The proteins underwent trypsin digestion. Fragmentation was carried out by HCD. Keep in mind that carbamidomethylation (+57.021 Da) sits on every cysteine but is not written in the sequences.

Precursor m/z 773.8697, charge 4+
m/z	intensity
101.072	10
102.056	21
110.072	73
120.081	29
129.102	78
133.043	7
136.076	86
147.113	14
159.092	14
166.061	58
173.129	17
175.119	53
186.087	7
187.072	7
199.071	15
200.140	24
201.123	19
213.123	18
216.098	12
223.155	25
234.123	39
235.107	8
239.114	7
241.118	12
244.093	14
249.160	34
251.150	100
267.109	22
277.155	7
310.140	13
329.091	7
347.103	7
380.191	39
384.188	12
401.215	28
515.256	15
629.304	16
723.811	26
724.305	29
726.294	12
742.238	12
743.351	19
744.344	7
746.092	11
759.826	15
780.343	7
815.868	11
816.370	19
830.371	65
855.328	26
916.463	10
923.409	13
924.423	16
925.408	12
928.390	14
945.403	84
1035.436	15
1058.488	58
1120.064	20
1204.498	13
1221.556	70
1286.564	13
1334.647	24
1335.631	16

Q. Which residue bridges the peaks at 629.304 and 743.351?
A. The match is asparagine (N): gap 114.047, residue mass 114.043.

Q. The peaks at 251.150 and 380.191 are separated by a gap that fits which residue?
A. Gap: 129.041 | Match: glutamate (E) | Residue mass: 129.043

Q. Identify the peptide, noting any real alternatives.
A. IHEGCEEPATHNALAKIYIDSNNNPER (prob. 99%)

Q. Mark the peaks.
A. 175.119 -> y1+, 401.215 -> y3+, 515.256 -> y4+, 629.304 -> y5+, 743.351 -> y6+, 830.371 -> y7+, 945.403 -> y8+, 1058.488 -> y9+, 1221.556 -> y10+, 1334.647 -> y11+, 916.463 -> y16++, 251.150 -> b2+, 380.191 -> b3+, 726.294 -> b6+, 855.328 -> b7+, 723.811 -> b13++, 780.343 -> b14++, 815.868 -> b15++, 384.188 -> y3-NH3+, 928.390 -> y8-NH3+, 223.155 -> a2+, 186.087 -> internal-NA, 187.072 -> internal-EG, 200.140 -> internal-AK, 239.114 -> internal-TH, 249.160 -> internal-IY-CO, 267.109 -> internal-HE, 277.155 -> internal-IY, 329.091 -> internal-EGC-H2O, 347.103 -> internal-EGC, 102.056 -> imm(E), 110.072 -> imm(H), 133.043 -> imm(C(cam)), 136.076 -> imm(Y), 816.370 -> b15++ 13C

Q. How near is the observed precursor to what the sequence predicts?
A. Against the calculated m/z of 773.8677, the error is +2.6 ppm.

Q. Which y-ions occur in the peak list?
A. y1, y3, y4, y5, y6, y7, y8, y9, y10, y11 and y16.

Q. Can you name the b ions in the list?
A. b2, b3, b6, b7, b13, b14 and b15.